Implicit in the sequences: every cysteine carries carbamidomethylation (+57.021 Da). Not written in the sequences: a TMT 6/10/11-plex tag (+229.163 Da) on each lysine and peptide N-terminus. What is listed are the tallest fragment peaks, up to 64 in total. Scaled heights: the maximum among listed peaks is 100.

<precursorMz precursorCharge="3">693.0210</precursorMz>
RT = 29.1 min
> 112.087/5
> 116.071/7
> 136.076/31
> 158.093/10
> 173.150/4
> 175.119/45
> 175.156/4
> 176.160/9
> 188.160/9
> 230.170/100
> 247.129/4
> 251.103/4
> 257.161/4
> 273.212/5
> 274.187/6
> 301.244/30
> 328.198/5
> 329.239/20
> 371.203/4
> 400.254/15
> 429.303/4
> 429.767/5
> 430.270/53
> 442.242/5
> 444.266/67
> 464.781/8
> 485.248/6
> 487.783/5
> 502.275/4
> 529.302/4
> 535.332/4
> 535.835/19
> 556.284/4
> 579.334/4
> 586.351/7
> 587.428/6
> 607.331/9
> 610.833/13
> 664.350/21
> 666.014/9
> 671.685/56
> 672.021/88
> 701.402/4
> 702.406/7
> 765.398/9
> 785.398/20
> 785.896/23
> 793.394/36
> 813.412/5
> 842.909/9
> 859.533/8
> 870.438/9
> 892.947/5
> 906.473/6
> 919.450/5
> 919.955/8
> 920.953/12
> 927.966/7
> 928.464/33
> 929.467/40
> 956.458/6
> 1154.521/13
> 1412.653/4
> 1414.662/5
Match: VDYGEYM(ox)DKNNVR (99%)
PTMs: oxidation on M7
Matched intensity: 68%
Protein's organism: Mus musculus
Order taken from the database: none
Assignments: R-NH3 immonium at 112.087 | Y immonium at 136.076 | y1-NH3+ at 158.093 | y1+ at 175.119 | cleaved tag at 230.170 | y2-NH3+ at 257.161 | y2+ at 274.187 | a1+ at 301.244 | b1+ at 329.239 | y3-NH3+ at 371.203 | y5++ at 430.270 | b2+ at 444.266 | y4-NH3+ at 485.248 | y6++ at 487.783 | y4+ at 502.275 | a3+ at 579.334 | internal KNN at 586.351 | b3+ at 607.331 | b4+ at 664.350 | p-CH4SO+++ at 671.685 | p-CH4SO+++ iso1 at 672.021 | a5+ at 765.398 | b5+ at 793.394 | y5+ at 859.533 | a6+ at 928.464 | b6+ at 956.458 | b8-CH4SO+ at 1154.521

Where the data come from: Organism: Mus musculus. Experimental condition: strain: C57BL/6 background; material: tibialis anterior muscle; health: mixed: healthy and Duchenne muscular dystrophy models; time: 80 weeks of age; multiplexed genotypes: wild type, mdx, mdx52 (3 mice each); fraction: IEF fraction 48. Digestion was done with trypsin. How were the spectra acquired? On Q Exactive, using HCD.